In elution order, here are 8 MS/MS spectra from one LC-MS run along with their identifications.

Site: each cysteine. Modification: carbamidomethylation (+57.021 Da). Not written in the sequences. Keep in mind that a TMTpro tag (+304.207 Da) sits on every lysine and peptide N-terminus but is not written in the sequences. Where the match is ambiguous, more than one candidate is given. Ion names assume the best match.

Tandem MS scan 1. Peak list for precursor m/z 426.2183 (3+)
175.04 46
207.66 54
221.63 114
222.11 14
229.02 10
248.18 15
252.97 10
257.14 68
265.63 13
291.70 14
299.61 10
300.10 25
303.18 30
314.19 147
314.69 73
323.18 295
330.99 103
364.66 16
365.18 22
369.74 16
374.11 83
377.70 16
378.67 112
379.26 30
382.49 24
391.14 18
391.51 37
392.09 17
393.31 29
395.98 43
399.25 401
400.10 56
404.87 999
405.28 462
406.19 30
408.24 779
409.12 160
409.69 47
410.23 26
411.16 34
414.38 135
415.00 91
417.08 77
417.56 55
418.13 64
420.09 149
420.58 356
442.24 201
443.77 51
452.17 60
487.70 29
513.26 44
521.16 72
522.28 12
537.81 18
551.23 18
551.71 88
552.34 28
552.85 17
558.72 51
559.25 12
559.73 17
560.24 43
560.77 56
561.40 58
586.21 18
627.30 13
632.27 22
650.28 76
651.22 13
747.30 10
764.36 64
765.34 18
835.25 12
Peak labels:
- 175.04: y1 +R
- 303.18: y2 +Q
- 374.11: y3 +A
- 521.16: y4 +M[Oxidation]
- 650.28: y5 +E
- 764.36: y6 +N
- 442.24: b1 +H
- 221.63: b1(2+)
- 513.26: b2 +A
- 314.19: b3(2+) +N
- 378.67: b4(2+) +E
- 452.17: b5(2+) +M[Oxidation]
- 487.70: b6(2+) +A
- 551.71: b7(2+) +Q
- 414.38: a1
- 420.58: precursor-18(3+)
- 522.28: y4 13C
- 651.22: y5 13C
- 765.34: y6 13C
Top candidate: HANEM[Oxidation]AQR
Certainty: 99%
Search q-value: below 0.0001 | Taxon: Streptomyces formicae | Precursor neutral mass: 1275.633 Da | Order not shown by the fragments: none

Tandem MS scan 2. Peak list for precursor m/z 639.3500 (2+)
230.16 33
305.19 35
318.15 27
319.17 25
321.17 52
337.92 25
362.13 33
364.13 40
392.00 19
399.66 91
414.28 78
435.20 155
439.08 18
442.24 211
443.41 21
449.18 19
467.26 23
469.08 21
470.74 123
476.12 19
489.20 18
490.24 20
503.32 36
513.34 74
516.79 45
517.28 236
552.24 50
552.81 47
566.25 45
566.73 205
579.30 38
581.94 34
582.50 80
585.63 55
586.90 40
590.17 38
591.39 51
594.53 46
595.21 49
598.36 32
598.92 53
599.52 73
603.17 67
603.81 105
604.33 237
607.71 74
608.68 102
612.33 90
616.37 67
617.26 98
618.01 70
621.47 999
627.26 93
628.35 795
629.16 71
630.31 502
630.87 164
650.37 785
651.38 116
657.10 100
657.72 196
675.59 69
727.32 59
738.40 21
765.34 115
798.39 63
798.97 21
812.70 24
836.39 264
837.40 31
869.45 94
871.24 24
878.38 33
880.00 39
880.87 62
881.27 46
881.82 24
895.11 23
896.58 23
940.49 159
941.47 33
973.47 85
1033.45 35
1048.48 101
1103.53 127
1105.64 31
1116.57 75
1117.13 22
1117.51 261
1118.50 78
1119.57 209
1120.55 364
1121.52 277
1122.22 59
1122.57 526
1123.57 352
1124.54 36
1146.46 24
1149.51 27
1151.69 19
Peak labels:
- 650.37: y6
- 765.34: y7 +D
- 836.39: y8 +A
- 442.24: b1 +H
- 513.34: b2 +A
- 628.35: b3 +D
- 727.32: b4 +V
- 798.39: b5 +A
- 399.66: b5(2+)
- 869.45: b6 +A
- 435.20: b6(2+)
- 940.49: b7 +A
- 470.74: b7(2+)
- 1103.53: b8 +Y
- 321.17: y2-17
- 414.28: a1
- 630.31: precursor-18(2+)
- 443.41: b1 13C
- 629.16: b3 13C
- 651.38: y6 13C
- 837.40: y8 13C
- 941.47: b7 13C
Top candidate: HADVAAAYR
Certainty: 99%
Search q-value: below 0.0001 | Taxon: Streptomyces formicae | Precursor neutral mass: 1276.685 Da | Order not shown by the fragments: none

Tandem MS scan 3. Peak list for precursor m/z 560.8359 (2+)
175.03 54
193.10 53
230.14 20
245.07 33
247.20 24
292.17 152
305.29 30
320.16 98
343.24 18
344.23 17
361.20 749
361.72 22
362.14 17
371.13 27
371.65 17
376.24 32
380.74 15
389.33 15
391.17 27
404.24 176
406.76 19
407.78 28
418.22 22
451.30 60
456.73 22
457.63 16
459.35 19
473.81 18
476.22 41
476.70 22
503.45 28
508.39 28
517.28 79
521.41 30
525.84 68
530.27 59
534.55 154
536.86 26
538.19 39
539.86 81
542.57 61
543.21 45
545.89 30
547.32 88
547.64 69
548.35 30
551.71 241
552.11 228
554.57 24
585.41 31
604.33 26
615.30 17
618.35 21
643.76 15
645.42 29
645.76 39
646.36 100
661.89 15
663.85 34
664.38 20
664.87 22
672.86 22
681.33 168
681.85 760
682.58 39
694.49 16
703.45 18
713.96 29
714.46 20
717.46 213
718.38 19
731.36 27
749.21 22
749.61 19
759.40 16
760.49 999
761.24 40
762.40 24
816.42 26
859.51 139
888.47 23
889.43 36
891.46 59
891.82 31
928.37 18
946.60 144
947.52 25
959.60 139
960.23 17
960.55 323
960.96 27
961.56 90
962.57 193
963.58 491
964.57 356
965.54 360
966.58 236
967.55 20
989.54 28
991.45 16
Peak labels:
- 175.03: y1 +R
- 361.20: y3 +VS
- 476.22: y4 +D
- 604.33: y5 +Q
- 717.46: y6 +I
- 404.24: b1 +V
- 517.28: b2 +I
- 645.42: b3 +Q
- 760.49: b4 +D
- 859.51: b5 +V
- 946.60: b6 +S
- 245.07: y2-17
- 376.24: a1
- 551.71: precursor-18(2+)
- 718.38: y6 13C
- 947.52: b6 13C
Top candidate: VIQDVSR
Certainty: 85%
Competing matches: VLGADSVR (10%)
The evidence is split between these peptides.
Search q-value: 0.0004 | Taxon: Streptomyces formicae | Precursor neutral mass: 1119.657 Da | Order not shown by the fragments: none

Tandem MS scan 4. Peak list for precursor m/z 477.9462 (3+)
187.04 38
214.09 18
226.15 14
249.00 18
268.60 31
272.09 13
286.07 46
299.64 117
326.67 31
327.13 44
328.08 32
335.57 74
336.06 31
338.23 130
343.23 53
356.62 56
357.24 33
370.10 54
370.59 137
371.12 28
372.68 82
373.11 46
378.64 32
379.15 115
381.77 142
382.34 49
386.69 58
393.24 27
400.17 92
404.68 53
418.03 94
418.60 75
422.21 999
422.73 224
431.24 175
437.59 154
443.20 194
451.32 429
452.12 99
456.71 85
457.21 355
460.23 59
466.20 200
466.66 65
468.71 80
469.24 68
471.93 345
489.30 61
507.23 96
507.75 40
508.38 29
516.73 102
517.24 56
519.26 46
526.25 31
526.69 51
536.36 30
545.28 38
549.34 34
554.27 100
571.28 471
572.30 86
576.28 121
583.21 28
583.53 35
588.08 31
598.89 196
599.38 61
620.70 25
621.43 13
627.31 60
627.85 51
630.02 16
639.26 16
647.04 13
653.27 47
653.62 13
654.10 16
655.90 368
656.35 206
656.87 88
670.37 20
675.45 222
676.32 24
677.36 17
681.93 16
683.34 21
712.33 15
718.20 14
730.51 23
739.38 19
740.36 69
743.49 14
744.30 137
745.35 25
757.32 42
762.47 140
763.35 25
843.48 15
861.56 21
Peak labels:
- 343.23: y3 +PAR
- 400.17: y4 +G
- 457.21: y5 +G
- 571.28: y6 +N
- 670.37: y7 +V
- 757.32: y8 +S
- 379.15: y8(2+)
- 519.26: b2 +TI
- 576.28: b3 +G
- 675.45: b4 +V
- 338.23: b4(2+)
- 762.47: b5 +S
- 381.77: b5(2+)
- 861.56: b6 +V
- 431.24: b6(2+)
- 516.73: b8(2+) +NG
- 554.27: y6-17
- 422.21: b6-18(2+)
- 471.93: precursor-18(3+)
- 572.30: y6 13C
- 676.32: b4 13C
- 763.35: b5 13C
Top candidate: TIGVSVNGGPAR
Certainty: 99%
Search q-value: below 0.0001 | Taxon: Streptomyces formicae | Precursor neutral mass: 1430.817 Da | Order not shown by the fragments: T1-I2, P10-R12

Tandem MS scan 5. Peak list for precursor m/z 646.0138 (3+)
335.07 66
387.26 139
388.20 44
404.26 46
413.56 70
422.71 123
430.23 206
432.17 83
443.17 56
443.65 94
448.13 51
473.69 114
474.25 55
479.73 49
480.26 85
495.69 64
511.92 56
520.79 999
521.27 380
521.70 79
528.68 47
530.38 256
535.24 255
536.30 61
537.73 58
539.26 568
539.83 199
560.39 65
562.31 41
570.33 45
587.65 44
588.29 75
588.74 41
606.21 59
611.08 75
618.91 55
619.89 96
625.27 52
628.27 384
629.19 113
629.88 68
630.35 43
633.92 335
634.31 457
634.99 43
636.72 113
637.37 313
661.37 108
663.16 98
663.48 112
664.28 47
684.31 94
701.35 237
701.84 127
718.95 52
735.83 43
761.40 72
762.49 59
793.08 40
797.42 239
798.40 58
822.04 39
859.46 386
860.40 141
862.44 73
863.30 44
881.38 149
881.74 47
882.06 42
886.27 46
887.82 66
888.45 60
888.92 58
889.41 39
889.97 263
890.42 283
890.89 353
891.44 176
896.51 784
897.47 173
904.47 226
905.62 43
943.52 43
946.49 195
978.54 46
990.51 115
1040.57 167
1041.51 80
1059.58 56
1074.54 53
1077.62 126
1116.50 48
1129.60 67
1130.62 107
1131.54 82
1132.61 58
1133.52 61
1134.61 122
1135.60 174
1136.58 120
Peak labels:
- 335.07: y2 +CR
- 448.13: y3 +I
- 535.24: y4 +S
- 606.21: y5 +A
- 663.48: y6 +G
- 859.46: y8 +PV
- 946.49: y9 +S
- 473.69: y9(2+)
- 1074.54: y10 +Q
- 404.26: b1 +V
- 560.39: b3 +GV
- 761.40: b6 +GGS
- 862.44: b7 +T
- 990.51: b8 +Q
- 1077.62: b9 +S
- 539.26: b9(2+)
- 637.37: b11(2+) +PV
- 701.35: b13(2+) +GA
- 881.38: b16(2+) +SIC
- 530.38: b9-18(2+)
- 628.27: b11-18(2+)
- 430.23: y8(2+) or y3-18
- 536.30: y4 13C
- 664.28: y6 13C
- 860.40: y8 13C
- 863.30: b7 13C
Top candidate: VGVGGSTQSPVGASICR
Certainty: 90%
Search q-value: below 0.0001 | Taxon: Streptomyces formicae | Precursor neutral mass: 1935.020 Da | Order not shown by the fragments: G2-V3, G4-S6, P10-V11

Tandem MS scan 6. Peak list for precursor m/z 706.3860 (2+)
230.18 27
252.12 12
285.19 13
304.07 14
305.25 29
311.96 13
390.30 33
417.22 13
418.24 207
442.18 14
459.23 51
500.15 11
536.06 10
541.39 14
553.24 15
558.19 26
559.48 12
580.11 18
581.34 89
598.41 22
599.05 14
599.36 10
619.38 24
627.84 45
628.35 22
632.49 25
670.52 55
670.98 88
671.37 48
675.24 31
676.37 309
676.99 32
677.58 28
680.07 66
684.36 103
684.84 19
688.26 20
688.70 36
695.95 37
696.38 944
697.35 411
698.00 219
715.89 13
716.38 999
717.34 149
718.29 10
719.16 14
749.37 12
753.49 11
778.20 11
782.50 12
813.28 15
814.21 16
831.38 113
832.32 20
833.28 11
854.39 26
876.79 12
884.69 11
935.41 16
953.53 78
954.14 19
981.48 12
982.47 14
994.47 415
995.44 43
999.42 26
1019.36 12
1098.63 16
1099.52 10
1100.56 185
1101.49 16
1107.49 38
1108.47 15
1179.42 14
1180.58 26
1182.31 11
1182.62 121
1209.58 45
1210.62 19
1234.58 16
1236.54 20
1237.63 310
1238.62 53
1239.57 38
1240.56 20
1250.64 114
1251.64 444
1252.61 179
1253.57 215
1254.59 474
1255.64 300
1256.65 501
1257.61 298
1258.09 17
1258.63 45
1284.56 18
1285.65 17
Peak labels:
- 459.23: y3 +FHR
- 558.19: y4 +V
- 716.38: y6 +GT
- 831.38: y7 +D
- 994.47: y8 +Y
- 418.24: b1 +L
- 581.34: b2 +Y
- 696.38: b3 +D
- 854.39: b5 +GT
- 953.53: b6 +V
- 1100.56: b7 +F
- 1237.63: b8 +H
- 390.30: a1
- 1209.58: a8
- 717.34: y6 13C
- 832.32: y7 13C
- 995.44: y8 13C
- 1101.49: b7 13C
- 1238.62: b8 13C
Top candidate: LYDGTVFHR
Certainty: 99%
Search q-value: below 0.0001 | Precursor neutral mass: 1410.757 Da | Order not shown by the fragments: G4-T5

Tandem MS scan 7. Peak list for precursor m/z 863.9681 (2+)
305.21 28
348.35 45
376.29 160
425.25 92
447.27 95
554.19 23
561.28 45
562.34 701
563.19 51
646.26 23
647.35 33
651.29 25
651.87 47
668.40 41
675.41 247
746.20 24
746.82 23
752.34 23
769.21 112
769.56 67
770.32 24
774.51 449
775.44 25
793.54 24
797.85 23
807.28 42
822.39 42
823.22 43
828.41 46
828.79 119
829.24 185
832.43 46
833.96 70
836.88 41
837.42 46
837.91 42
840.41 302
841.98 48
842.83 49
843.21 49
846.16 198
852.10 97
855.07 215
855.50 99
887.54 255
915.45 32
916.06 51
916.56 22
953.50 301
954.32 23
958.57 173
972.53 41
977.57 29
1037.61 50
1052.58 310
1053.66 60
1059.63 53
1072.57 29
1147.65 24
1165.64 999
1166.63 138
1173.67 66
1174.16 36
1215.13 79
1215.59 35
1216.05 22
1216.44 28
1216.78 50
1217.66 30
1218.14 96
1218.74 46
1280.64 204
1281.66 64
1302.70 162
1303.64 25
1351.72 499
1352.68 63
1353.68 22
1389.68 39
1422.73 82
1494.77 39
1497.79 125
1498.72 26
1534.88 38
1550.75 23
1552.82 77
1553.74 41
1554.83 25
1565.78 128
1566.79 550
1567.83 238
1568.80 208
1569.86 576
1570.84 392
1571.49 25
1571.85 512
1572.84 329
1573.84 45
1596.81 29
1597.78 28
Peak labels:
- 425.25: y3 +SYR
- 554.19: y4 +E
- 668.40: y5 +N
- 769.21: y6 +T
- 840.41: y7 +A
- 953.50: y8 +I
- 1052.58: y9 +V
- 1165.64: y10 +I
- 1280.64: y11 +D
- 1351.72: y12 +A
- 376.29: b1 +A
- 447.27: b2 +A
- 562.34: b3 +D
- 675.41: b4 +I
- 774.51: b5 +V
- 887.54: b6 +I
- 958.57: b7 +A
- 1059.63: b8 +T
- 1173.67: b9 +N
- 1302.70: b10 +E
- 1389.68: b11 +S
- 1552.82: b12 +Y
- 651.29: y5-17
- 752.34: y6-17
- 822.39: y7-18
- 1147.65: y10-18
- 1534.88: b12-18
- 348.35: a1
- 647.35: a4
- 855.07: precursor-18(2+)
- 563.19: b3 13C
- 775.44: b5 13C
- 954.32: y8 13C
- 1053.66: y9 13C
- 1166.63: y10 13C
- 1281.66: y11 13C
- 1303.64: b10 13C
- 1352.68: y12 13C
- 1553.74: b12 13C
Top candidate: AADIVIATNESYR
Certainty: 99%
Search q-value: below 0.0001 | Taxon: Streptomyces formicae | Precursor neutral mass: 1725.922 Da | Order not shown by the fragments: none

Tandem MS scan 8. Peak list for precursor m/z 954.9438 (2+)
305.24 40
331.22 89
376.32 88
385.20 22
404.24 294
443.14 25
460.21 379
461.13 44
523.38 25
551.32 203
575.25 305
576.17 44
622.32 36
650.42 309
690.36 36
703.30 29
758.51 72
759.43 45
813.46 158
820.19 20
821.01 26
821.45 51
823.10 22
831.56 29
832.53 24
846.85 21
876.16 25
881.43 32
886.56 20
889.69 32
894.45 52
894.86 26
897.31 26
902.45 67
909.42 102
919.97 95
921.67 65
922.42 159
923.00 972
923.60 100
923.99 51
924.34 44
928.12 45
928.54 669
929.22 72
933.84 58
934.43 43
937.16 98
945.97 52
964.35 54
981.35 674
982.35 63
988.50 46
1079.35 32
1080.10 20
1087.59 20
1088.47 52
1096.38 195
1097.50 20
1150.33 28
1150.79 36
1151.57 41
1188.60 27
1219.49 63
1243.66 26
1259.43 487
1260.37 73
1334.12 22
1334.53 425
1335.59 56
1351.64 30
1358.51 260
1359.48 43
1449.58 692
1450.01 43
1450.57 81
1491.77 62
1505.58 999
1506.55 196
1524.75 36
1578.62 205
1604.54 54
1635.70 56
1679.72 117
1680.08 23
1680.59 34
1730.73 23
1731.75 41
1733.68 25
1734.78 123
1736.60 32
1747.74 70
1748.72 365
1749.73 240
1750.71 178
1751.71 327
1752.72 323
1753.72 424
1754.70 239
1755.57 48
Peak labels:
- 331.22: y3 +GVR
- 460.21: y4 +E
- 575.25: y5 +D
- 690.36: y6 +D
- 821.45: y7 +M
- 981.35: y8 +C
- 1096.38: y9 +D
- 1259.43: y10 +Y
- 1358.51: y11 +V
- 1505.58: y12 +F
- 404.24: b1 +V
- 551.32: b2 +F
- 650.42: b3 +V
- 813.46: b4 +Y
- 928.54: b5 +D
- 1088.47: b6 +C
- 1219.49: b7 +M
- 1334.53: b8 +D
- 1449.58: b9 +D
- 1578.62: b10 +E
- 1635.70: b11 +G
- 1734.78: b12 +V
- 443.14: y4-17
- 964.35: y8-17
- 1079.35: y9-17
- 376.32: a1
- 523.38: a2
- 622.32: a3
- 945.97: precursor-18(2+)
- 461.13: y4 13C
- 576.17: y5 13C
- 982.35: y8 13C
- 1097.50: y9 13C
- 1260.37: y10 13C
- 1335.59: b8 13C
- 1359.48: y11 13C
- 1506.55: y12 13C
Top candidate: VFVYDCMDDEGVR
Certainty: 99%
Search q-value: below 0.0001 | Taxon: Streptomyces formicae | Precursor neutral mass: 1907.873 Da | Order not shown by the fragments: none

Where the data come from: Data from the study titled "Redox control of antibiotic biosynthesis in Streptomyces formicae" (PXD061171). Species of origin: Streptomyces formicae. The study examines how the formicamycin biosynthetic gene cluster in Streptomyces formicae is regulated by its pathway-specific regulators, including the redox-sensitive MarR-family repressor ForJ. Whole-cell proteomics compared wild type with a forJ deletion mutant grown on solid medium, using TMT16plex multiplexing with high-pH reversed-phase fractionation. Sample conditions: material: whole-cell biomass; medium: SFM agar; time: 5 days growth. The protease here was trypsin. Acquisition details: instrument Orbitrap Eclipse, fragmentation CID. Expect fragment mass errors of up to 0.5 m/z.